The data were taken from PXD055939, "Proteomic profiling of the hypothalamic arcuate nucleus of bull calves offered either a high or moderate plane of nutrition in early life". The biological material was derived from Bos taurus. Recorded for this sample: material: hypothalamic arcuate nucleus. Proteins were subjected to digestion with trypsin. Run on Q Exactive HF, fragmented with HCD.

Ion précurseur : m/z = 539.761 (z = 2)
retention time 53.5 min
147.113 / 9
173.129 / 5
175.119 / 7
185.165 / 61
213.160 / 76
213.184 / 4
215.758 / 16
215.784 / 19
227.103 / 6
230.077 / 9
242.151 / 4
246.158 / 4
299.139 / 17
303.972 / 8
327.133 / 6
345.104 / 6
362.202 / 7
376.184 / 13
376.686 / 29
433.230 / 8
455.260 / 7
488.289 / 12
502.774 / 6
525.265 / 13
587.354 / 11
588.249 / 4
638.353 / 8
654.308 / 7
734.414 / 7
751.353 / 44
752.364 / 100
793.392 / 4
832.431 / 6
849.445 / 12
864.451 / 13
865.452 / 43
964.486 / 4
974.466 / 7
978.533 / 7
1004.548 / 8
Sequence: NDDFVEIAR, probability 90%
Mods: none
Formula: C46H71N13O17
Calculated mass: 1077.5091 Da
Taxon: Bos taurus
Observed mass: 1077.507 Da
Order not fixed by the main ion series: E6-I7
Peak annotations: 175.119 -> y1 | 230.077 -> b2 | 246.158 -> y2 | 345.104 -> b3 | 488.289 -> y4 | 587.354 -> y5 | 734.414 -> y6 | 832.431 -> y7-17 | 849.445 -> y7 | 964.486 -> y8